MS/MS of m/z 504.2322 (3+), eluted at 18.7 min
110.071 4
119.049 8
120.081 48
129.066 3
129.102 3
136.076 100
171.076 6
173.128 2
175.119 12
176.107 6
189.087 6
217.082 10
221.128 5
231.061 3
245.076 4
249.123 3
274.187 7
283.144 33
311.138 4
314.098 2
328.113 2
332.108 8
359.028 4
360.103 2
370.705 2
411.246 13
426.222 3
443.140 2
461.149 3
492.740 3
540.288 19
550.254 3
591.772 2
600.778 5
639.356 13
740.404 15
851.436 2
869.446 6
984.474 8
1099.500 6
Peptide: YFTDDETVEHVR, 99%
Mods: none
Elemental formula: C66H95N17O24
Calculated monoisotopic mass: 1509.6736 Da
Mass error: +0.8 ppm
Cleavages seen: 10 of 11
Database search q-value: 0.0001
Protein match: DJ-1 family protein (inhA, C7G7B3)
Organism: Roseburia intestinalis
Residues whose order the peaks leave open: Y1-F2
Identified fragments:
m/z 110.071: H immonium
m/z 120.081: F immonium
m/z 136.076: Y immonium
m/z 175.119: y1
m/z 189.087: int. TD-CO
m/z 217.082: int. TD
m/z 221.128: int. FT-CO
m/z 231.061: int. DD
m/z 245.076: int. DE
m/z 249.123: int. FT
m/z 274.187: y2
m/z 283.144: a2
m/z 311.138: b2
m/z 314.098: int. TDD-H2O
m/z 332.108: int. TDD
m/z 360.103: int. DDE
m/z 370.705: y6++
m/z 411.246: y3
m/z 426.222: y7-H2O++
m/z 461.149: int. TDDE
m/z 492.740: y8++
m/z 540.288: y4
m/z 550.254: y9++
m/z 591.772: y10-H2O++
m/z 600.778: y10++
m/z 639.356: y5
m/z 740.404: y6
m/z 851.436: y7-H2O
m/z 869.446: y7
m/z 984.474: y8
m/z 1099.500: y9

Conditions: The sample derives from Roseburia intestinalis L1-82. Recorded for this sample: strain: L1-82; genome: PRJNA30005; medium: YCFA with 0.5% glucose; time: mid-exponential phase. Proteins were subjected to digestion with trypsin. Instrument: Q Exactive; fragmentation: HCD.